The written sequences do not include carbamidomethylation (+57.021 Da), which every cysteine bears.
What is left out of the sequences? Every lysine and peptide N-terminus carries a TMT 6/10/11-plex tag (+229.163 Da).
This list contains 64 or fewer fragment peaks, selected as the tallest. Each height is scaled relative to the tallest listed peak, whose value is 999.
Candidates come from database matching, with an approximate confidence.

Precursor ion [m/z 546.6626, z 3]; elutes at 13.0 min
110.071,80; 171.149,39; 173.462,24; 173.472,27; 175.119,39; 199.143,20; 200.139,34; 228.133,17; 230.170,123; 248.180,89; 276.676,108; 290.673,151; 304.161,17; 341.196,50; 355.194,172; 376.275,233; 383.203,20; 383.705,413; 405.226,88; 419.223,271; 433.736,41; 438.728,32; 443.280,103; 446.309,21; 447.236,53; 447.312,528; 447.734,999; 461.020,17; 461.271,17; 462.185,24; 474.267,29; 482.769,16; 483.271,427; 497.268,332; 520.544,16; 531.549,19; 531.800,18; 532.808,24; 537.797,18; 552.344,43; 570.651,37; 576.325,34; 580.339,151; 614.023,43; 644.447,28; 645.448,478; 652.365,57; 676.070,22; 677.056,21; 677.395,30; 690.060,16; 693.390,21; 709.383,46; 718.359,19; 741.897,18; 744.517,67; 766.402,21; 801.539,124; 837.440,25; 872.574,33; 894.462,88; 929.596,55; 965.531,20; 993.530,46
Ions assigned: y1 (376.275) | y2 (447.312) | y4 (645.448) | y5 (744.517) | y6 (801.539) | y7 (872.574) | y8 (929.596) | b3 (443.280) | b4 (580.339) | b4^2+ (290.673) | b5 (709.383) | b5^2+ (355.194) | b6 (766.402) | b6^2+ (383.705) | b7 (837.440) | b7^2+ (419.223) | b8 (894.462) | b8^2+ (447.734) | b9 (993.530) | b9^2+ (497.268) | b8-H2O^2+ (438.728) | b10-H2O^2+ (537.797) | a4 (552.344) | a9 (965.531) | VV-CO internal (171.149) | VV internal (199.143) | AGV internal (228.133) | immonium H (110.071) | cleaved tag (230.170)
Leading candidate: VGGHEGAGVVVAK, high
Mods: only the fixed ones; Theoretical neutral mass: 1636.9666 Da; Bonds covered: 9 of 12; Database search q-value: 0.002; Precursor neutral mass: 1636.966 Da; Order not shown by the fragments: V1-G3

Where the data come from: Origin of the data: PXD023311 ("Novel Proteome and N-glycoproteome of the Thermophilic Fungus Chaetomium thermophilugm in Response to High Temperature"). This one is from Thermochaetoides thermophila. The study asks how the thermophilic fungus Chaetomium thermophilum adapts to high temperature. Mycelia grown for 3 days at the minimum, optimum and maximum growth temperatures (30, 50 and 55 °C) were compared by TMT-labelled quantitative proteomics and HILIC-enriched N-glycoproteomics. Sample conditions: strain: CGMCC 3.17990; material: mycelium; medium: CCM medium; time: 3 days growth; temperature: 30, 50 and 55 °C mixed in one TMT set; fraction: 6. Digest: trypsin. Run on Q Exactive Plus, fragmented with HCD.